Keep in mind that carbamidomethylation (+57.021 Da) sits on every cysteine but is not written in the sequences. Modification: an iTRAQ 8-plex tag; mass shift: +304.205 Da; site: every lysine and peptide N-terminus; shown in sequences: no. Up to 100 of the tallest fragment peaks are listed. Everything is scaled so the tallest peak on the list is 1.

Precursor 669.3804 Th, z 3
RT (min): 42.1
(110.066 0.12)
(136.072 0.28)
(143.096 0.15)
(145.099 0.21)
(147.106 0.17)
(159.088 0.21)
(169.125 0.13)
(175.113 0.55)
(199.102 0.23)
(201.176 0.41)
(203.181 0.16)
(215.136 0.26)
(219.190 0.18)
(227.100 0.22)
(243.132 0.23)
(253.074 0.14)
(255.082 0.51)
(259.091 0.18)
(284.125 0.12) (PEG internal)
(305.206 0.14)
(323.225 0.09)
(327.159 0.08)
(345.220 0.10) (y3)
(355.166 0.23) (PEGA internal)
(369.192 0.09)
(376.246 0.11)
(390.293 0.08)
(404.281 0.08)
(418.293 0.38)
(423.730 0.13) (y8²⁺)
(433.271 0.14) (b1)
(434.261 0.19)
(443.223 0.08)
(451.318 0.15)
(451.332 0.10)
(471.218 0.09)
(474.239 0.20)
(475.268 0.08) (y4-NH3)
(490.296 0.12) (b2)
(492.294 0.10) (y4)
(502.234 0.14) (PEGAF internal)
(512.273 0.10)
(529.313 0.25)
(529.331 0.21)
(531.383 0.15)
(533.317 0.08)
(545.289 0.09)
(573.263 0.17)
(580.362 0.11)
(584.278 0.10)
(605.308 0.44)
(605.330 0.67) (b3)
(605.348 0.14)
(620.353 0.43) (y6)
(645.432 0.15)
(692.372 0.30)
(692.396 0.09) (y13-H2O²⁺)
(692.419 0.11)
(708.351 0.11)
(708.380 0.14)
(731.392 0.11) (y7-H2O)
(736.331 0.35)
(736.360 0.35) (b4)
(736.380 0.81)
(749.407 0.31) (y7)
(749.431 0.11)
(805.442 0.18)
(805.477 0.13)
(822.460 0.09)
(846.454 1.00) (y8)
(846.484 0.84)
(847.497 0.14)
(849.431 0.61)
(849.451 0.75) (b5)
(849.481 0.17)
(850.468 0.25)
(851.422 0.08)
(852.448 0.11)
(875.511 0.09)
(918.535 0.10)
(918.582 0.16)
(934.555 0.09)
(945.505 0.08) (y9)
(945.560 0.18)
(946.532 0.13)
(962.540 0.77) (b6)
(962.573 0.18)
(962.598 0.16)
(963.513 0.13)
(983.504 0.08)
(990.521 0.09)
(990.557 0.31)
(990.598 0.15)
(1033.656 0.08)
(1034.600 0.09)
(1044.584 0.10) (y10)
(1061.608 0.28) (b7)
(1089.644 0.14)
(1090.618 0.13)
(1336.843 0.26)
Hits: {"QGDMLLVVPEGAFAVR": 0.99}
Modified residues: only the fixed ones
Elemental formula: C83[13C]7H148N23[15N]O25S
Calculated monoisotopic mass: 2005.0973 Da
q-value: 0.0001
Observed mass: 2005.119 Da

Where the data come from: The sample is from Arachis hypogaea. Experimental condition: run type: fraction series; material: shell; extract: high-pH reversed-phase peptide fraction; itraq channels: mixed treatment conditions. The proteins were cleaved with trypsin. Acquired on TripleTOF 5600.